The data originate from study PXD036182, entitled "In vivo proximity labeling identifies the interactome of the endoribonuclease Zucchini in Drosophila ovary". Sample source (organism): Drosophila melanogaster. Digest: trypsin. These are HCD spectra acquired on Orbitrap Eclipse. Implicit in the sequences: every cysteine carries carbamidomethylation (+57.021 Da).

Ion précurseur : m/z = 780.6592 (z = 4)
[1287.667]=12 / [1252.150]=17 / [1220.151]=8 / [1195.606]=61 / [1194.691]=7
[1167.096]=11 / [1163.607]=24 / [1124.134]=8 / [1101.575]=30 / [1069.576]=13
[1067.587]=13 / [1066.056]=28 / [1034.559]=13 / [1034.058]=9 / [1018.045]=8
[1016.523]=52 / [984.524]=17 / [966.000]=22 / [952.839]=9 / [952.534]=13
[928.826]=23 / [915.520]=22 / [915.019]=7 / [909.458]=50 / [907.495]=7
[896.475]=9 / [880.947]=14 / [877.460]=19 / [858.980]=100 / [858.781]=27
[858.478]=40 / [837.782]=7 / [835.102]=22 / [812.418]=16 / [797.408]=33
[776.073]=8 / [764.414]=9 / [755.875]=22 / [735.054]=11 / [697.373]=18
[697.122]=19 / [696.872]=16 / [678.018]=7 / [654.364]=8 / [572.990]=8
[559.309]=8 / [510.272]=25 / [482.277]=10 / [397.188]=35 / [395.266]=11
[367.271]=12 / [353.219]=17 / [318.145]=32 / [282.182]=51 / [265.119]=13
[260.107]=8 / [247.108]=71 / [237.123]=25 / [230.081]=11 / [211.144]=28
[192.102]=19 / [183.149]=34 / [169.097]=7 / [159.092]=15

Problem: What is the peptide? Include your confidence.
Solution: YTAPLAIGMAVTLGHLGTIRYTGASM(ox)NPAR
P(correct): 0.99
Runners-up: nothing close

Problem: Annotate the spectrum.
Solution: 755.875 y14^2+; 812.418 y15^2+; 880.947 y16^2+; 909.458 y17^2+; 966.000 y18^2+; 1016.523 y19^2+; 678.018 y19^3+; 1066.056 y20^2+; 1101.575 y21^2+; 1167.096 y22^2+; 1195.606 y23^2+; 797.408 y23^3+; 1252.150 y24^2+; 835.102 y24^3+; 1287.667 y25^2+; 858.781 y25^3+; 896.475 y26^3+; 928.826 y27^3+; 696.872 y27^4+; 265.119 b2; 877.460 y17-CH4SO^2+; 984.524 y19-CH4SO^2+; 1034.058 y20-CH4SO^2+; 1069.576 y21-CH4SO^2+; 1163.607 y23-CH4SO^2+; 1220.151 y24-CH4SO^2+; 247.108 b2-H2O; 318.145 b3-H2O; 237.123 a2; 169.097 internal AP; 183.149 internal PL-CO; 211.144 internal PL; 260.107 internal GMA; 282.182 internal APL; 353.219 internal APLA; 395.266 internal PLAI; 697.122 y27^4+ iso1; 697.373 y27^4+ iso2; 1034.559 y20-CH4SO^2+ iso1